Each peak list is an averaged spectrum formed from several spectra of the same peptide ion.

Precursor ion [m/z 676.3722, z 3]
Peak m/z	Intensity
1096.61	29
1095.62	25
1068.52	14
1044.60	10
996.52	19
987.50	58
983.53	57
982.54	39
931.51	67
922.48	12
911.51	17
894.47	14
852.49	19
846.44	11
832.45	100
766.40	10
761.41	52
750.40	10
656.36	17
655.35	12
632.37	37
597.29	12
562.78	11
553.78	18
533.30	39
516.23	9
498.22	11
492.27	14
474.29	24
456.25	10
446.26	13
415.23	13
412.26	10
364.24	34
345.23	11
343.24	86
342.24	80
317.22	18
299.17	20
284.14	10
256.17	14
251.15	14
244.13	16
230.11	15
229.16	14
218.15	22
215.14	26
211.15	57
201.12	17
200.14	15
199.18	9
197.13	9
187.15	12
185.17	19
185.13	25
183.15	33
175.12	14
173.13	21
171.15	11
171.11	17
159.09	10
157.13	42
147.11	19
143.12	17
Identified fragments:
147.11 → y1 +K
218.15 → y2 +A
317.22 → y3 +V
446.26 → y4 +E
533.30 → y5 +S
632.37 → y6 +V
761.41 → y7 +E
832.45 → y8 +A
931.51 → y9 +V
1044.60 → y10 +I
185.13 → b2 +AL
299.17 → b3 +N
412.26 → b4 +L
983.53 → b9
492.27 → b9++
1096.61 → b10 +I
200.14 → y2-H2O
201.12 → y2-NH3
894.47 → b8-H2O
157.13 → a2
143.12 → int VA-CO
171.11 → int VA
244.13 → int DK
415.23 → int VSEV
Candidates, best first:
1. ALNLQDKQ[+0.9840]AIVAEVSEVAK - 75%
2. ALNLQ[+0.9840]DKQAIVAEVSEVAK - 20%
Protein match: Large ribosomal subunit protein uL10 (rplJ, P0A7J3)
Location: 2-20
Organism: Escherichia coli

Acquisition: The sample was prepared from Escherichia coli. Fragmentation | HCD.